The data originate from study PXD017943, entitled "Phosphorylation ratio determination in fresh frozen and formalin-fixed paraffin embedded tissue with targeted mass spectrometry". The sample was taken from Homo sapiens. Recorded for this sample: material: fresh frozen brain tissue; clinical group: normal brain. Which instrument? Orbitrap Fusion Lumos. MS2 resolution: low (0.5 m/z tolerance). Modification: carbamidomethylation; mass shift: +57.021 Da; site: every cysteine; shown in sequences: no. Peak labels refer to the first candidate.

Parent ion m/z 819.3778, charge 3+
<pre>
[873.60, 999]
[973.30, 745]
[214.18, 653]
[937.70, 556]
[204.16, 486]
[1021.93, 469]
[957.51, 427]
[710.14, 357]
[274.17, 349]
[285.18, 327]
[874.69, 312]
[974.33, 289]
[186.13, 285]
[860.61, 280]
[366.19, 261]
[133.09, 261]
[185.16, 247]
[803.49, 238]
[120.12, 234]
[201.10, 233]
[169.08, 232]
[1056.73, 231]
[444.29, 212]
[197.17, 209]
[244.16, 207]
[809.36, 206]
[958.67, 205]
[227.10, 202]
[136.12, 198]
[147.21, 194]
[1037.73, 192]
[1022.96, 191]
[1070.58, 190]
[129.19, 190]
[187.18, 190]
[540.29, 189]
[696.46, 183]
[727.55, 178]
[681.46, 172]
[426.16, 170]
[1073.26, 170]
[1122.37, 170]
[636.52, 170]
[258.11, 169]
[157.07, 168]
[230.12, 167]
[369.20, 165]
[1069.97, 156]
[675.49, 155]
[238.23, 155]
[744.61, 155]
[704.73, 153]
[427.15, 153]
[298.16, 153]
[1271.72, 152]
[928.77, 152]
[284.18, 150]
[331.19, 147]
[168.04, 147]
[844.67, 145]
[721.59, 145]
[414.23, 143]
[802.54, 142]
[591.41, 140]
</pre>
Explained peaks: 120.12 = imm. F | 129.19 = y1-H2O | 147.21 = y1 | 186.13 = a2 | 197.17 = b2-NH3 | 214.18 = b2 | 285.18 = b3 | 331.19 = y3 | 414.23 = b4 | 540.29 = b6-H3PO4 | 636.52 = y11²⁺ | 696.46 = y6 | 710.14 = y12²⁺ | 860.61 = y15²⁺ | 957.51 = y8 | 958.67 = y8+i | 973.30 = y18-H3PO4²⁺ | 1021.93 = y18²⁺ | 1037.73 = y19-H3PO4²⁺ | 1056.73 = y9 | 1073.26 = y20-H3PO4²⁺ | 1122.37 = y20²⁺ | 1271.72 = y11
Assignment: VNAEGS(ph)VDSVFSQVCTHLDALK 80%; VNAEGSVDS(ph)VFSQVCTHLDALK 20%
The peaks do not settle the modification site.
Protein: Adenylate kinase isoenzyme 1 (AK1, P00568)
Location: 173-194